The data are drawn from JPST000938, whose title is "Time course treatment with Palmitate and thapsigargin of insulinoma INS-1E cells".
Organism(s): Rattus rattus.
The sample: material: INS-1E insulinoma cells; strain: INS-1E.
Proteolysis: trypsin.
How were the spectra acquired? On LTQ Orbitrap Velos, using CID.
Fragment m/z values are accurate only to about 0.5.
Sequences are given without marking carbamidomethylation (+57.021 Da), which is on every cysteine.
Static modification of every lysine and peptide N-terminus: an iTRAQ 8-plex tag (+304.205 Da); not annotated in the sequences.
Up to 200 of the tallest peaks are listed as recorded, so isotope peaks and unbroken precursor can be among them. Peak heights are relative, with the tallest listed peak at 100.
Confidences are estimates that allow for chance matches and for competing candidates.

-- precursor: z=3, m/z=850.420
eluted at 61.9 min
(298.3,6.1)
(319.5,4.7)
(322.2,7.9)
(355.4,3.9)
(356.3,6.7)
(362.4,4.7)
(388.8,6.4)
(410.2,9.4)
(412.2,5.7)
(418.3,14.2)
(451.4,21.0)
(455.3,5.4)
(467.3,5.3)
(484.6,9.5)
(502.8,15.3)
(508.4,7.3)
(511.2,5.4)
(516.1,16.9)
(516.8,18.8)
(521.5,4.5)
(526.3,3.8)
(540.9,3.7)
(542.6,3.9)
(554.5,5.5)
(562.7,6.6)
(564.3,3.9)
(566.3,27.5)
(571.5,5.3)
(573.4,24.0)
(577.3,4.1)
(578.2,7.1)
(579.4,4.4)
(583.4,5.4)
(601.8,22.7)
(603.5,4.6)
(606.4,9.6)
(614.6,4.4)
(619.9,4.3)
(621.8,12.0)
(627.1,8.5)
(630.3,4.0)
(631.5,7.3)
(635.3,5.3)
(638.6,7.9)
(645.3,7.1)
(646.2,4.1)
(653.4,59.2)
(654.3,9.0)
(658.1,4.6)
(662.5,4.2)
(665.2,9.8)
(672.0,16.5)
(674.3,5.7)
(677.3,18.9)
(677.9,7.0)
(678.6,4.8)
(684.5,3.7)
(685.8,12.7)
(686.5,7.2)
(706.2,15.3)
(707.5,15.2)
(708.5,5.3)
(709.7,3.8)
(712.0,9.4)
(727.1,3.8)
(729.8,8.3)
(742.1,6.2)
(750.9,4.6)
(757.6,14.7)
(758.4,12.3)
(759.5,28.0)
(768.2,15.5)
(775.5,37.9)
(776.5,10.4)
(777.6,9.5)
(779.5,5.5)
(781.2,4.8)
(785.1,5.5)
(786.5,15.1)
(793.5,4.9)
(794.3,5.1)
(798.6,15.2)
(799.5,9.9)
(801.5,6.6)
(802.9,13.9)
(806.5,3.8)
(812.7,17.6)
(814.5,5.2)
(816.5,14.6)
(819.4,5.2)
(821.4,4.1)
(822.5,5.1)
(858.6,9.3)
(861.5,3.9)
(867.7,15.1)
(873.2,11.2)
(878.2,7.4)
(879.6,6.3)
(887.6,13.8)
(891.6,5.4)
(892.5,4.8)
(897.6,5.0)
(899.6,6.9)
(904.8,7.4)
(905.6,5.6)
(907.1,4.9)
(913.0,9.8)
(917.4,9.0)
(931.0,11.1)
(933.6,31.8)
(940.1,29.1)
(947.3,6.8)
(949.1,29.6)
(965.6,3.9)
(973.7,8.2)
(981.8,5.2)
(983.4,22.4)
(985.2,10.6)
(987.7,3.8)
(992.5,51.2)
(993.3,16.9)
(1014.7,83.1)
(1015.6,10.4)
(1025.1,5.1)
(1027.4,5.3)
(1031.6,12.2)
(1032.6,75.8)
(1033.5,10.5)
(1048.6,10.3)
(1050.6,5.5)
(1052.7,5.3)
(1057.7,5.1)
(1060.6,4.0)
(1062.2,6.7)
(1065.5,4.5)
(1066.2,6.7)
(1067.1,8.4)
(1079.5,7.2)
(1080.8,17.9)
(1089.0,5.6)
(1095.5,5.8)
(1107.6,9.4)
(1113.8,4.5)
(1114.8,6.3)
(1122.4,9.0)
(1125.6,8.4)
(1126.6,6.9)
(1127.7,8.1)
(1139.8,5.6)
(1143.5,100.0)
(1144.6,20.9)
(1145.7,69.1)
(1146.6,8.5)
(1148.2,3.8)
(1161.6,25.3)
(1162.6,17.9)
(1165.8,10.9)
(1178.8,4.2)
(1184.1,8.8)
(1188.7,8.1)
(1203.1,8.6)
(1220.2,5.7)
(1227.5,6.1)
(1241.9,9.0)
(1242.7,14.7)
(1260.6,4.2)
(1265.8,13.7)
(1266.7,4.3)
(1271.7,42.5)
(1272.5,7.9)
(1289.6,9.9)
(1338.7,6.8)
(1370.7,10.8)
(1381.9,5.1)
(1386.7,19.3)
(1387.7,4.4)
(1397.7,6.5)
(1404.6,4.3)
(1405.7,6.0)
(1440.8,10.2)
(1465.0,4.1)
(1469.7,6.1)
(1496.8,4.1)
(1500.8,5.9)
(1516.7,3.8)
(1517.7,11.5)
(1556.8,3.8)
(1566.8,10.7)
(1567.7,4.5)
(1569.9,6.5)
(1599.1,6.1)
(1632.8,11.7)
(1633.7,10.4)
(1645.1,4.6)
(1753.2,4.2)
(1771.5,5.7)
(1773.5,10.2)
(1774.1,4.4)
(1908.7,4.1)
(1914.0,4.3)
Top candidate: LCEPEVLGSVEDTYSPFFR [99%]
Mods: only the fixed ones
Chemical formula: C108[13C]7H173N26[15N]O36S
Theoretical neutral mass: 2548.2462 Da
Protein: Zinc finger CCCH domain-containing protein 14 (Zc3h14, Q7TMD5)
Precursor neutral mass: 2548.238 Da
Order not fixed by the main ion series: C2-E5, V6-L7, G8-S9, E11-D12, P16-F17, F18-R19
Fragment ions:
mz,ion
322.2,y2
418.3,b1
516.8,y8^2 or b6^2
566.3,y4
653.4,y5
654.3,y5 iso1
759.5,y13^2 or b11^2
786.5,b4-H2O
816.5,y6
858.6,b13-H2O^2
867.7,b13^2
917.4,y7
933.6,b5
940.1,b14-H2O^2
949.1,b14^2
992.5,b15^2
1014.7,b6-H2O
1015.6,b6-H2O iso1
1032.6,b6 or y8
1127.7,b7-H2O
1145.7,b7
1146.6,b7 iso1
1161.6,y9
1162.6,y9 iso1
1242.7,y10-H2O
1260.6,y10
1271.7,b9-H2O
1272.5,b9-H2O iso1
1289.6,b9
1386.7,y12-H2O
1387.7,y12-H2O iso1
1632.8,b12
1633.7,b12 iso1